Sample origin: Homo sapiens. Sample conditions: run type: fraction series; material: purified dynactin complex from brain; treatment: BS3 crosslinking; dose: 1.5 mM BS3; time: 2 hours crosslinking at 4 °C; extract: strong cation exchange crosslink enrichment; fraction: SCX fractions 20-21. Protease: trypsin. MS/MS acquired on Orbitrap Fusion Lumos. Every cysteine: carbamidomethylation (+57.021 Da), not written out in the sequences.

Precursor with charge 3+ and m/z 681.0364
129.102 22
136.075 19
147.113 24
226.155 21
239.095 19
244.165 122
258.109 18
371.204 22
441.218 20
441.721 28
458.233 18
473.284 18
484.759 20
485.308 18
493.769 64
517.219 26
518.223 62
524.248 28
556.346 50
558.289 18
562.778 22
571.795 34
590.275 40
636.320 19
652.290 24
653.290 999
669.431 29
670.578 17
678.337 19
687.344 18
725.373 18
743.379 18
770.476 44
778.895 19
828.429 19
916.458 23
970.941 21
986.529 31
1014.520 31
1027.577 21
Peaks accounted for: 129.102 y1-H2O; 147.113 y1; 226.155 y2-H2O; 244.165 y2; 458.233 b8++; 473.284 b4; 485.308 y5; 556.346 y6; 571.795 b10++; 636.320 b11++; 669.431 y7; 743.379 b13++; 770.476 y8; 778.895 b14++; 828.429 b7; 986.529 a9; 1014.520 b9; 1027.577 y10
ID: TSKRPEESVQETLAAAVPK
Confidence: 99%
Theoretical neutral mass: 2040.0851 Da
Mass error: +1.1 ppm
Intensity explained: 26%
Cleavages seen: 11 of 18
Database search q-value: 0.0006
Species: Homo sapiens
Neutral mass: 2040.087 Da
Stretches of unproven order: T1-R4, P5-E7, A15-V17